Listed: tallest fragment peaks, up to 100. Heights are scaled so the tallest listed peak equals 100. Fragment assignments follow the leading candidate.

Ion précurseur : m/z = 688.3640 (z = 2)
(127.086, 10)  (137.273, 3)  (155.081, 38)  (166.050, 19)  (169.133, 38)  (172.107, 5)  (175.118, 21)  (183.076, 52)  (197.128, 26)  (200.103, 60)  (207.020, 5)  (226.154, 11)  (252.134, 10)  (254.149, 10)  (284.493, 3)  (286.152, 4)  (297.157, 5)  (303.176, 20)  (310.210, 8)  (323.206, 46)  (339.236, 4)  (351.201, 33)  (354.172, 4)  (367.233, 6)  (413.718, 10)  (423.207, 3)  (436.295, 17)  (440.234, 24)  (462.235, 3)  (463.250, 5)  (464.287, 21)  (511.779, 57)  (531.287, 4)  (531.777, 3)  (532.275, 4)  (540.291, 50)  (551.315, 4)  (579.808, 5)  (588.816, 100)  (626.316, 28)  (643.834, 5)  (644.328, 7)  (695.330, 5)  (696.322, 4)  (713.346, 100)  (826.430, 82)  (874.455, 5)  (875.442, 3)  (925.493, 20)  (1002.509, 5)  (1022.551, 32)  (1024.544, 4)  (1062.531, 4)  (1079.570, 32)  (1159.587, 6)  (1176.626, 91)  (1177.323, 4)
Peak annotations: 713.346 -> y5, 588.816 -> y10++, 1176.626 -> y10, 826.430 -> y6, 200.103 -> b2, 511.779 -> y8++, 183.076 -> b2-NH3, 540.291 -> y9++, 169.133 -> int(PV-CO), 155.081 -> int(PG), 351.201 -> int(PGPV), 1022.551 -> y8, 1079.570 -> y9, 626.316 -> y4, 197.128 -> int(PV), 440.234 -> y3, 175.118 -> y1, 464.287 -> int(PGPVL), 303.176 -> y2, 925.493 -> y7, 127.086 -> int(PG-CO), 413.718 -> y6++, 254.149 -> int(GPV), 252.134 -> int(PGP), 310.210 -> int(PVL), 644.328 -> y11-NH3++, 367.233 -> int(GPVL), 1159.587 -> y10-NH3, 643.834 -> y11-H2O++, 579.808 -> y10-H2O++, 463.250 -> y7++, 695.330 -> y5-H2O, 297.157 -> b3, 172.107 -> a2, 696.322 -> y5-NH3, 551.315 -> int(PGPVLS), 531.287 -> y9-H2O++, 354.172 -> b4, 286.152 -> y2-NH3, 532.275 -> y9-NH3++ iso1, 423.207 -> y3-NH3, 531.777 -> y9-NH3++
Ranking:
1. AQPGPVLSWHQR [99%]
Precursor error: -1.6 ppm
Share of listed intensity explained: 89%
Source protein: Receptor-like cytoplasmic kinase 1 (CARK1, Q9LUT0)
Species: Arabidopsis thaliana
Measured neutral mass: 1374.713 Da
Specificity: one end was not made by the enzyme
Residues the ladder does not order: A1-Q2

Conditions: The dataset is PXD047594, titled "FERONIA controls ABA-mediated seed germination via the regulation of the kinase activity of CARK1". The sample was taken from Arabidopsis thaliana. The study asks how the receptor-like kinase FERONIA controls ABA-mediated seed germination through the cytoplasmic kinase CARK1. The single deposited run is an LC-MS/MS analysis of CARK1 protein pulled down by immunoprecipitation, used to map the residues that FER phosphorylates. Proteolysis: trypsin. Fragmentation was carried out by HCD, with Q Exactive HF as the instrument.